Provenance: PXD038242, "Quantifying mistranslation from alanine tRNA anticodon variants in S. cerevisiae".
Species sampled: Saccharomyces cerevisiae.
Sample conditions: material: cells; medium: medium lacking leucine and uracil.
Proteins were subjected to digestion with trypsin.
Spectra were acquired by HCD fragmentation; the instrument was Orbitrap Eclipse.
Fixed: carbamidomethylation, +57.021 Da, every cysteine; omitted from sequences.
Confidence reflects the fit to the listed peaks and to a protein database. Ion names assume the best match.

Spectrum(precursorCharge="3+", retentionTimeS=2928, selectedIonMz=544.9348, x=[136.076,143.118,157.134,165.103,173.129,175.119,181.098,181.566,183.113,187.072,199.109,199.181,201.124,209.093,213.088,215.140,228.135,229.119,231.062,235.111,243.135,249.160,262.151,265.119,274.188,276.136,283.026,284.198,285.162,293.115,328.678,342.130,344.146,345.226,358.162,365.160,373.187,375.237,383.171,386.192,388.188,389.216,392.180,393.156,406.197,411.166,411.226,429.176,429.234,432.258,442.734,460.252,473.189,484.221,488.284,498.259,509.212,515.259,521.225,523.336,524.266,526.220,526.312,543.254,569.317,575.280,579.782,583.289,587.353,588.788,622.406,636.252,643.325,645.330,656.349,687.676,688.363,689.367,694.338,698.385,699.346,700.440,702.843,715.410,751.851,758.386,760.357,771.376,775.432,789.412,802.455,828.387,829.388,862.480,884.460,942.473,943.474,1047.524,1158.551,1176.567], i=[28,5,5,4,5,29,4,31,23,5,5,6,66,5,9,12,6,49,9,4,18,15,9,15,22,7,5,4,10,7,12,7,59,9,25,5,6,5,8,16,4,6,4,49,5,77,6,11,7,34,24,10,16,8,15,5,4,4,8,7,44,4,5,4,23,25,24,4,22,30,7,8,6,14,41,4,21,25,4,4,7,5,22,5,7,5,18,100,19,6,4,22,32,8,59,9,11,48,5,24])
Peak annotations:
* 175.12 = y1 +R
* 262.15 = y2 +S
* 375.24 = y3 +I
* 432.26 = y4 +G
* 569.32 = y5 +H
* 285.16 = y5++
* 656.35 = y6 +S
* 328.68 = y6++
* 771.38 = y7 +D
* 386.19 = y7++
* 884.46 = y8 +I
* 442.73 = y8++
* 1047.52 = y9 +Y
* 524.27 = y9++
* 1176.57 = y10 +E
* 588.79 = y10++
* 645.33 = y11++ +L
* 702.84 = y12++ +D
* 760.36 = y13++ +D
* 229.12 = b2 +LD
* 344.15 = b3 +D
* 515.26 = y9-H2O++
* 1158.55 = y10-H2O
* 579.78 = y10-H2O++
* 751.85 = y13-NH3++
* 201.12 = a2
* 215.14 = internal-LE-CO
* 231.06 = internal-DD
* 243.14 = internal-LE
* 265.12 = internal-EY-CO
* 293.12 = internal-EY
* 358.16 = internal-DLE
* 388.19 = internal-LEY-H2O
* 392.18 = internal-YID
* 406.20 = internal-LEY
* 473.19 = internal-DDLE
* 521.23 = internal-DLEY
* 136.08 = imm Y
Interpretation: LDDLEYIDSHGISR (almost certain, 99%)
Modified residues: none; Elemental formula: C70H109N19O26; Calculated mass: 1631.7791 Da; Precursor error: +2.1 ppm; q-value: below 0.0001